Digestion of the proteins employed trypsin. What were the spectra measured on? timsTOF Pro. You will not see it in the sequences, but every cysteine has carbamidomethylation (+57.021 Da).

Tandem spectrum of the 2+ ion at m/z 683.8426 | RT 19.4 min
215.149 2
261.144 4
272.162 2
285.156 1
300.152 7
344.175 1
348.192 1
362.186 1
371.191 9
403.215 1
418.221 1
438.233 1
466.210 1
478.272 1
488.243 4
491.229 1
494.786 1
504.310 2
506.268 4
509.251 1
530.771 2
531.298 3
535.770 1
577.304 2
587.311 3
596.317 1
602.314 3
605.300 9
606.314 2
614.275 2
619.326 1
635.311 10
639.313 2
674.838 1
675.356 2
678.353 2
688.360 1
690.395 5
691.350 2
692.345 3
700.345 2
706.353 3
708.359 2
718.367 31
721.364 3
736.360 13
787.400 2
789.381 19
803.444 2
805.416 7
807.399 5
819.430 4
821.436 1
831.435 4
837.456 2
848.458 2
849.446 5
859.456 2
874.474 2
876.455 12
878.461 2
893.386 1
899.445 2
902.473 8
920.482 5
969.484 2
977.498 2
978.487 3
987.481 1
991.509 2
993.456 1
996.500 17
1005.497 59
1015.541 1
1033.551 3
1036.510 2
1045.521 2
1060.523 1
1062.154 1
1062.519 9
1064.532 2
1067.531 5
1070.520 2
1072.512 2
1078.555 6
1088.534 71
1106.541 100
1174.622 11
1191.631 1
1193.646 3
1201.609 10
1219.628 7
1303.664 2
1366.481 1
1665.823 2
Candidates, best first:
* DALAPHISAETIE (confidence 0.50)
* DALAPHISAETLE (confidence 0.50)
Observed mass: 1365.671 Da
Fragment assignments (top candidate): 261.144 -> y2, 272.162 -> a3, 300.152 -> b3, 344.175 -> y3-18, 362.186 -> y3, 371.191 -> b4, 403.215 -> b8(2+), 491.229 -> y4, 506.268 -> internal-PHISA, 577.304 -> a6, 605.300 -> b6, 635.311 -> internal-PHISAE, 674.838 -> prec-18(2+), 787.400 -> b8-18, 805.416 -> b8, 848.458 -> a9, 876.455 -> b9, 899.445 -> y8, 977.498 -> a10, 978.487 -> y9-18, 987.481 -> b10-18, 996.500 -> y9, 1005.497 -> b10, 1067.531 -> y10, 1078.555 -> a11, 1088.534 -> b11-18, 1106.541 -> b11, 1191.631 -> a12, 1201.609 -> b12-18, 1219.628 -> b12